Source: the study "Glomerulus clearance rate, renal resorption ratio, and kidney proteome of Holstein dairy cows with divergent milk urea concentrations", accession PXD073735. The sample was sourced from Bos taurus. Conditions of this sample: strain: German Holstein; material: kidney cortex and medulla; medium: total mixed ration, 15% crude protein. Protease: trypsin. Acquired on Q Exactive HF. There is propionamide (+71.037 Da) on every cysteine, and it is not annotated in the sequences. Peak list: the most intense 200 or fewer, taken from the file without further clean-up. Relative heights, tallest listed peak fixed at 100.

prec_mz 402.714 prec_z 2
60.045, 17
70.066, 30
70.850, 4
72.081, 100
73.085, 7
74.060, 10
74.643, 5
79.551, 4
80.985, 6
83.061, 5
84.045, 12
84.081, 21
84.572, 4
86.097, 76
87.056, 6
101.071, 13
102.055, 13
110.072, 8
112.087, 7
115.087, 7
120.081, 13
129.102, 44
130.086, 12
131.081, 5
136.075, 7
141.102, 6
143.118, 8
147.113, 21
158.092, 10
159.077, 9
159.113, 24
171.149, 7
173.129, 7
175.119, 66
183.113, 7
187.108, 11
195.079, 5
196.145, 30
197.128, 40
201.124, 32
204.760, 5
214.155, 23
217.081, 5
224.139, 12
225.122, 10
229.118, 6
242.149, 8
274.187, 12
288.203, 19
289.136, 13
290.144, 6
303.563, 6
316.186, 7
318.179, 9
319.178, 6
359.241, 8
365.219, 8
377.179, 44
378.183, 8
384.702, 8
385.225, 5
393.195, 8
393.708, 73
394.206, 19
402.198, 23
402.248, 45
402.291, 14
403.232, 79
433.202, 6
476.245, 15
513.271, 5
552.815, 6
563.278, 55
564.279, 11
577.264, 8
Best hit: QLSVSDR
Confidence in the match: almost certain
Formula: C32H57N11O13 | Theoretical neutral mass: 803.4137 Da | Explained intensity: 51% | Protein match: Ubiquitin carboxyl-terminal hydrolase 24 (USP24, E1BND0) | Residues: 1294-1300
Matched peaks: 72.08 imm V, 86.10 imm L/I, 393.71 precursor-H2O++, 175.12 y1, 563.28 y5, 377.18 y3, 201.12 int LS, 159.11 int SV-CO, 214.16 a2, 394.21 precursor-H2O++ M+1, 60.05 imm S, 476.25 y4, 101.07 a1, 84.05 imm Q-NH3, 224.14 b2-H2O, 187.11 int SV, 564.28 y5 M+1, 225.12 b2-NH3, 158.09 y1-NH3, 242.15 b2, 378.18 y3 M+1, 173.13 int LS-CO, 183.11 int LS-H2O, 73.09 imm V M+1, 112.09 imm R-NH3, 290.14 y2